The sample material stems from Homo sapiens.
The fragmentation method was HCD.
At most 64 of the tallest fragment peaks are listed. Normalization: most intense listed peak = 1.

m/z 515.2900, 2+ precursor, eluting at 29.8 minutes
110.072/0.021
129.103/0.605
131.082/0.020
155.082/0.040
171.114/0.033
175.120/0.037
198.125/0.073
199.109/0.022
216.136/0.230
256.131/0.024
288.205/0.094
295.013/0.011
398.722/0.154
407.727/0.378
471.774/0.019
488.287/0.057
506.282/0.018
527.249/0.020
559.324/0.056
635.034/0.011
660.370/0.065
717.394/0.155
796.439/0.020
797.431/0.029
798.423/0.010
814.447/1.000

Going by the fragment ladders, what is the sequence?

Given a precursor m/z of 515.2900 and a charge of 2+, the neutral mass equals 1028.565 Da.

Starting from water plus a proton (19.018), the y series reads from the C-terminus:
y1 175.120: +156.102 = R
y2 288.205: +113.085 = L/I
y4 488.287: +200.082 = tentatively A + E, order unknown
y5 559.324: +71.037 = A
y6 660.370: +101.046 = T
y7 717.394: +57.024 = G
y8 814.447: +97.053 = P
The last y ion falls 215.13 short of MH+, which corresponds to tentatively K + S, order unknown

Sequence with mass gaps: {215.13}PGTA{200.082}LR. L = Leu or Ile.

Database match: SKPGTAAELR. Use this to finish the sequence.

215.13: SK, 215.127 by calculation
200.082: AE, 200.080 by calculation
The whole peptide comes to 1028.561 Da, against 1028.565 measured.

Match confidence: 0.99
Peak assignments:
mz,ion
814.447,y8
407.727,y8^2+
216.136,b2
717.394,y7
398.722,y8-H2O^2+
288.205,y2
198.125,b2-H2O
660.370,y6
488.287,y4
559.324,y5
155.082,internal PG
175.120,y1
256.131,internal PGT
199.109,b2-NH3
796.439,y8-H2O
527.249,internal PGTAAE
471.774,y9^2+
506.282,p-H2O^2+